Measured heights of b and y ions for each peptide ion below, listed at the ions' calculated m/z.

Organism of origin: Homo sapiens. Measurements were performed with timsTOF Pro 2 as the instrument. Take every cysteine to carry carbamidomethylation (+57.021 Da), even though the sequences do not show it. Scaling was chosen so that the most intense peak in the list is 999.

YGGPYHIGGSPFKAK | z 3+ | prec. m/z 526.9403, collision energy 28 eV
pk 278.114 361 = b3
pk 295.687 740 = y5^2
pk 396.224 860 = y8^2
pk 493.313 445 = y4
pk 521.296 548 = y10^2
pk 590.366 265 = y5
pk 602.827 837 = y11^2
pk 651.354 433 = y12^2
pk 675.289 385 = b6
pk 679.864 716 = y13^2
pk 708.375 999 = y14^2
pk 716.854 132 = b14^2
pk 734.420 752 = y7
pk 791.441 205 = y8
pk 902.416 367 = b9
pk 904.525 355 = y9
pk 989.448 518 = b10
pk 1041.584 584 = y10

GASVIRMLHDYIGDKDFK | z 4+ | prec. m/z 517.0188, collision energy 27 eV
pk 294.181 366 = y2
pk 540.785 221 = b10^2
pk 550.767 999 = y9^2
pk 584.352 349 = b6
pk 619.296 344 = y10^2
pk 622.316 438 = b11^2
pk 652.330 204 = y5
pk 675.838 719 = y11^2
pk 709.352 306 = y6
pk 741.358 438 = y12^2
pk 764.882 446 = b14^2
pk 822.436 501 = y7
pk 828.476 374 = b8
pk 875.951 587 = y14^2
pk 985.499 310 = y8
pk 1100.526 255 = y9

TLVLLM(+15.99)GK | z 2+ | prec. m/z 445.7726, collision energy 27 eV
pk 314.207 430 = b3
pk 351.170 798 = y3
pk 464.254 483 = y4
pk 577.338 774 = y5
pk 676.406 999 = y6
pk 789.490 445 = y7

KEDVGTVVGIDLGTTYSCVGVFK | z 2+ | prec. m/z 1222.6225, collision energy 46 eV
pk 450.271 905 = y4
pk 630.309 801 = b6
pk 729.378 333 = b7
pk 828.446 687 = b8
pk 998.552 874 = b10
pk 1226.663 448 = b12
pk 1616.799 999 = y15

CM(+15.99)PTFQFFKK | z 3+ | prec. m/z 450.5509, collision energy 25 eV
pk 275.208 341 = y2
pk 308.073 472 = b2
pk 349.205 531 = y5^2
pk 405.126 312 = b3
pk 422.276 337 = y3
pk 506.174 430 = b4
pk 521.790 999 = y8^2
pk 569.345 514 = y4
pk 595.307 337 = y9^2
pk 653.242 371 = b5
pk 697.403 278 = y5
pk 844.472 274 = y6
pk 928.369 312 = b7
pk 945.519 282 = y7
pk 1042.572 148 = y8

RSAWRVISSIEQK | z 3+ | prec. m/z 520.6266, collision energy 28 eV
pk 275.171 254 = y2
pk 435.259 92 = b7^2
pk 478.775 260 = b8^2
pk 501.257 147 = b4
pk 517.298 122 = y4
pk 522.291 309 = b9^2
pk 578.833 342 = b10^2
pk 604.330 206 = y5
pk 643.354 999 = b11^2
pk 657.358 353 = b5
pk 658.870 384 = y11^2
pk 691.362 279 = y6
pk 702.386 153 = y12^2
pk 707.383 439 = b12^2
pk 804.446 92 = y7
pk 903.515 153 = y8

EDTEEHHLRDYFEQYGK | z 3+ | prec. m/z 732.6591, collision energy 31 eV
pk 475.167 620 = b4
pk 495.256 696 = y4
pk 603.283 749 = y9^2
pk 624.299 454 = y5
pk 631.773 916 = b10^2
pk 659.825 681 = y10^2
pk 728.354 916 = y11^2
pk 741.269 726 = b6
pk 796.884 870 = y12^2
pk 851.361 583 = b13^2
pk 861.405 833 = y13^2
pk 878.328 772 = b7
pk 915.390 999 = b14^2
pk 925.926 492 = y14^2
pk 934.430 409 = y7
pk 976.450 288 = y15^2
pk 991.412 749 = b8
pk 1025.432 666 = b16^2
pk 1033.964 893 = y16^2

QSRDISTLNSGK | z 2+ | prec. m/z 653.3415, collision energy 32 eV
pk 291.166 955 = y3
pk 372.199 740 = b3
pk 405.209 999 = y4
pk 518.293 500 = y5
pk 600.310 820 = b5
pk 687.342 616 = b6
pk 788.390 580 = b7
pk 901.474 571 = b8
pk 1015.517 401 = b9
pk 1102.549 348 = b10

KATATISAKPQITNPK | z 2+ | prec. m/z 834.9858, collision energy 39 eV
pk 473.272 856 = b5
pk 572.340 999 = y5
pk 673.388 171 = b7
pk 744.425 504 = b8
pk 797.452 619 = y7
pk 872.520 342 = b9
pk 925.547 561 = y8
pk 1083.616 285 = y10
pk 1097.631 742 = b11
pk 1196.700 913 = y11
pk 1210.715 428 = b12
pk 1425.806 847 = b14

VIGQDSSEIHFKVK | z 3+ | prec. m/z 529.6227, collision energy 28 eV
pk 246.181 29 = y2
pk 329.705 14 = y5^2
pk 374.276 82 = y3
pk 450.769 107 = y7^2
pk 494.285 74 = y8^2
pk 513.267 93 = b5
pk 521.345 116 = y4
pk 533.762 85 = b10^2
pk 537.801 111 = y9^2
pk 595.314 290 = y10^2
pk 658.404 150 = y5
pk 659.344 108 = y11^2
pk 671.344 55 = b12^2
pk 687.854 999 = y12^2
pk 744.396 303 = y13^2
pk 771.488 94 = y6
pk 816.373 94 = b8
pk 900.530 6 = y7
pk 929.457 57 = b9
pk 987.562 84 = y8
pk 1074.594 101 = y9
pk 1189.621 49 = y10
pk 1317.680 15 = y11
pk 1341.680 35 = b12
pk 1374.701 19 = y12

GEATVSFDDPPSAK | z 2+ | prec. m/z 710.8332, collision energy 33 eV
pk 218.150 30 = y2
pk 258.108 113 = b3
pk 305.182 20 = y3
pk 359.156 180 = b4
pk 402.235 76 = y4
pk 458.225 190 = b5
pk 499.287 779 = y5
pk 545.257 75 = b6
pk 614.314 121 = y6
pk 692.325 42 = b7
pk 729.341 213 = y7
pk 807.352 75 = b8
pk 876.410 271 = y8
pk 922.379 60 = b9
pk 963.442 999 = y9
pk 1019.432 26 = b10
pk 1062.510 299 = y10
pk 1116.484 7 = b11
pk 1163.558 63 = y11
pk 1203.516 28 = b12
pk 1234.595 35 = y12
pk 1274.554 4 = b13

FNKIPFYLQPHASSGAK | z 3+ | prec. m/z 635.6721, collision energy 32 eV
pk 362.203 650 = y4
pk 390.214 437 = b3
pk 449.235 427 = y5
pk 503.298 999 = b4
pk 520.273 500 = y6
pk 653.333 125 = y12^2
pk 657.331 255 = y7
pk 693.372 510 = b11^2
pk 701.859 973 = y13^2
pk 754.384 635 = y8
pk 758.401 494 = y14^2
pk 822.449 479 = y15^2
pk 882.443 427 = y9
pk 910.482 328 = b7
pk 995.527 375 = y10
pk 1151.625 239 = b9
pk 1158.590 437 = y11
pk 1305.659 193 = y12

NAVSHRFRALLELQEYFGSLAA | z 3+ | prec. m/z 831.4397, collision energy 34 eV
pk 274.176 412 = y3
pk 361.208 440 = y4
pk 565.298 204 = y6
pk 576.823 436 = b10^2
pk 697.886 374 = b12^2
pk 818.458 516 = b14^2
pk 882.979 611 = b15^2
pk 964.510 535 = b16^2
pk 985.463 450 = y9
pk 1038.045 459 = b17^2
pk 1039.554 440 = b9
pk 1066.555 473 = b18^2
pk 1104.582 436 = y19^2
pk 1110.071 999 = b19^2
pk 1154.116 464 = y20^2
pk 1166.614 563 = b20^2
pk 1202.132 464 = b21^2

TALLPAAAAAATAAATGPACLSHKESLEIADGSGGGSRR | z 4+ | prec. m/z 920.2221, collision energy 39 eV
pk 532.295 609 = y5
pk 709.424 266 = b8
pk 919.434 999 = y10
pk 921.956 644 = y18^2
pk 922.536 591 = b11
pk 1159.102 881 = b25^2
pk 1161.561 958 = y12
pk 1171.069 946 = y23^2
pk 1337.742 438 = b16